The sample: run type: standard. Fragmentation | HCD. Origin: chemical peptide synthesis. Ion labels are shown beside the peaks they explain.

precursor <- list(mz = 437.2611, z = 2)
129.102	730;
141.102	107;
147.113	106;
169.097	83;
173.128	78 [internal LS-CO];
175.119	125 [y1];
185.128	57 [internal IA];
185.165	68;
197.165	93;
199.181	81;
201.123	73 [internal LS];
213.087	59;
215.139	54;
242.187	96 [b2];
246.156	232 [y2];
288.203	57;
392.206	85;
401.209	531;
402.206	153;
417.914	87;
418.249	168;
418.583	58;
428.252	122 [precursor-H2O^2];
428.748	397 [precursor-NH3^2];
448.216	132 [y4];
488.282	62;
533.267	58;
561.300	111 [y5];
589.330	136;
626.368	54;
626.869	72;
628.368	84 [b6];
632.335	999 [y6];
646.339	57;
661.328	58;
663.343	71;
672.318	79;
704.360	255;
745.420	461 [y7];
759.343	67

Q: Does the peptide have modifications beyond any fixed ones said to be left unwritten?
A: None.

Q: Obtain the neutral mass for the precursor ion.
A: 872.508 Da, i.e. (m/z − 1.00728) × 2.

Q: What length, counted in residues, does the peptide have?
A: Number of residues: 8.

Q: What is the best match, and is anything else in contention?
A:
  KIALSDAR (99%)

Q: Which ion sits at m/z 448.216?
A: The peak at m/z 448.216 comes from y4, that is, the last 4 residues (SDAR), charge 1+.